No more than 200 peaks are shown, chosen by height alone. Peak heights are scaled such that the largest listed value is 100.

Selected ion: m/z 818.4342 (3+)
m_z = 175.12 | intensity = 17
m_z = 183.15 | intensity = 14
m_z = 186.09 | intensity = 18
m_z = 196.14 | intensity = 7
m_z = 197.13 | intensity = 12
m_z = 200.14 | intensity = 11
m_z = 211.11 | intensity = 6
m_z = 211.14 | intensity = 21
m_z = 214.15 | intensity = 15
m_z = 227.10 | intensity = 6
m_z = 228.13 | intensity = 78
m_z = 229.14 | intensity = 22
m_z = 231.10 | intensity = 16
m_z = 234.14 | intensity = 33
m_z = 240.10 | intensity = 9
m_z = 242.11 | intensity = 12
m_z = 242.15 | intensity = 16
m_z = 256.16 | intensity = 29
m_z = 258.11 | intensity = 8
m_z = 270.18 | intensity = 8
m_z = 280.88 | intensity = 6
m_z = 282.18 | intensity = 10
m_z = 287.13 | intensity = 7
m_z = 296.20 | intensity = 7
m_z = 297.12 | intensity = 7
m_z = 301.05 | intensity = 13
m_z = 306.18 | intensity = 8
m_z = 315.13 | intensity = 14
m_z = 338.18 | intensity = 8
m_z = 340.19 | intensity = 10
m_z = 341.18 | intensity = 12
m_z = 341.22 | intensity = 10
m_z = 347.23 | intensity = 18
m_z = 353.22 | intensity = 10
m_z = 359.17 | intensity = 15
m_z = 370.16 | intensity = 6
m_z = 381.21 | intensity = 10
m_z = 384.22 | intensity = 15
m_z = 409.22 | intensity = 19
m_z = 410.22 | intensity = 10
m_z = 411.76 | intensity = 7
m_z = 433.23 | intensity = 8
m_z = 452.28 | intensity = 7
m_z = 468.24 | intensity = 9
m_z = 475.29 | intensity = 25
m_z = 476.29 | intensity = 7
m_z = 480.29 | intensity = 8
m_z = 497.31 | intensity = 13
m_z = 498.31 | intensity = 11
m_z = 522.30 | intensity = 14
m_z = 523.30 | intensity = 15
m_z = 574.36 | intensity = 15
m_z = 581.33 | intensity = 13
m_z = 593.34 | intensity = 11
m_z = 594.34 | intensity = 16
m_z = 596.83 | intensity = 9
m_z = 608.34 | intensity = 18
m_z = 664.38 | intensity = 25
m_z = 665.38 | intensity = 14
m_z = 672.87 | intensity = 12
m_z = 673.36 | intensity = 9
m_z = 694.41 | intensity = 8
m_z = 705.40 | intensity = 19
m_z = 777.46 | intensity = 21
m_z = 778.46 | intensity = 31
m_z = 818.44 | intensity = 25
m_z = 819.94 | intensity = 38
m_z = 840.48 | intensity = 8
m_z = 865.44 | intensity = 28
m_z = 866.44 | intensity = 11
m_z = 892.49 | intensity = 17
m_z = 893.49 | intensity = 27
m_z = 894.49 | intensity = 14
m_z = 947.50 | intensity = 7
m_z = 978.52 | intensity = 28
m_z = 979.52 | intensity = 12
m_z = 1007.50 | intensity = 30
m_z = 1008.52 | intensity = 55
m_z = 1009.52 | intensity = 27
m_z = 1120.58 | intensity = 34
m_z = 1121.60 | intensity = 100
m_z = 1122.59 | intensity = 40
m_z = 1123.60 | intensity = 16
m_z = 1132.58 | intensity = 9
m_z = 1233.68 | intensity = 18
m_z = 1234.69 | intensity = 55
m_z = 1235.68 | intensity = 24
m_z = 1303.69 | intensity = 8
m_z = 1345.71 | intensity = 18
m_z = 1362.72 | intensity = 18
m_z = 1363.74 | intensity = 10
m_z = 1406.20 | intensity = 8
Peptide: (-17.03)-QSAKPIEQLLTEGQELMVQISK
Probability: 99%
Also possible: none found
Molecular formula: C107H181N27O36S; Precursor mass error: -3.1 ppm; Bonds covered: 9 of 21; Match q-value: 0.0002; Protein: Ribonuclease G (rng, A0A0K2G8M1); Protein positions: 101-122; Organism: Nitrospira moscoviensis; Neutral mass: 2452.281 Da
Matched peaks: 234.14: y2, 242.11: a3, 347.23: y3, 433.23: b8^2, 475.29: y4, 476.29: y4+i, 574.36: y5, 596.83: b11^2, 608.34: b6, 705.40: y6, 865.44: b8, 866.44: b8+i, 978.52: b9, 979.52: b9+i, 1303.69: b12-H2O

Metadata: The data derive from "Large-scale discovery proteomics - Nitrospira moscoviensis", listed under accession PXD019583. Biological source: Nitrospira moscoviensis. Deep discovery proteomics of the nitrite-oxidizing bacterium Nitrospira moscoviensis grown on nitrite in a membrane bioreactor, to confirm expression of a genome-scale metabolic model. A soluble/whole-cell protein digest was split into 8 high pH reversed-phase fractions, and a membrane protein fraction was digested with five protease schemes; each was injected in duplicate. Sample details: run type: fraction series; strain: M-1; genome: NZ_CP011801.1; material: cells; medium: NOB mineral salts medium with nitrite; setting: membrane bioreactor, steady state; extract: soluble protein fraction, high pH reversed-phase fractionated; fraction: high pH fraction 7. Digestion was done with trypsin. Spectra from Q Exactive.